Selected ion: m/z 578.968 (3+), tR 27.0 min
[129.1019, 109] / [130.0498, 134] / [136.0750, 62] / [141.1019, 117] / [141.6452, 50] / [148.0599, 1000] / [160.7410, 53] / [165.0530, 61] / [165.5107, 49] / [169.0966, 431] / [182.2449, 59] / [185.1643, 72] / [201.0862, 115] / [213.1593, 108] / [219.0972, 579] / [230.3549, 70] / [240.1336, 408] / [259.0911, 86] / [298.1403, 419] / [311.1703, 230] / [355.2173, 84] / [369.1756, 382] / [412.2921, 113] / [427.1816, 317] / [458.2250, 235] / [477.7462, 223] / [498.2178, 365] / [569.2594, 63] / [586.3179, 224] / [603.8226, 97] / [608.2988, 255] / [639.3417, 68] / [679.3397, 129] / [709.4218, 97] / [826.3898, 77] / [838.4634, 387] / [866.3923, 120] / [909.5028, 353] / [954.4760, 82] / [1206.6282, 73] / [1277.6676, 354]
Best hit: KVLAPAEEAPAEAPAAAE
Confidence: good, 90%
Modifications: none | Molecular formula: C76H123N19O27 | Explained intensity: 81% | Bonds covered: 8 of 17 | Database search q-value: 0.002 | Precursor neutral mass: 1733.882 Da | Stretches of unproven order: K1-A4, P5-E7, P10-E12, P14-A16
Identified fragments: y1 148.06, y2 219.10, internal AP 169.10, internal PAE 298.14, internal APA 240.13, b8 838.46, internal APAE 369.18, internal PAEEA 498.22, b13 1277.67, b9 909.50, internal PAEE 427.18, y5 458.23, internal APAA 311.17, y1-18 130.05, internal AP-28 141.10, y2-18 201.09, b4 412.29, internal VL 213.16, b12^2 603.82, b7 709.42, internal EE 259.09, b7^2 355.22, y9 826.39, b12 1206.63, internal VL-28 185.16, b13^2 639.34

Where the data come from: Bottom-up proteomic characterization of crude venom from the Amazonian scorpion Tityus metuendus, part of a comparison of venoms from three Amazonian scorpion species with Tityus serrulatus as reference. This dataset holds a single run of T. metuendus venom digested with the multi-enzymatic limited digestion (MELD) protocol. The sample: organism: Tityus metuendus; material: crude soluble venom; extract: multi-enzymatic limited digestion (trypsin, Glu-C, chymotrypsin); method: nanoLC-MS/MS, Q Exactive Plus, positive mode, DDA Top12. The data were collected using HCD fragmentation.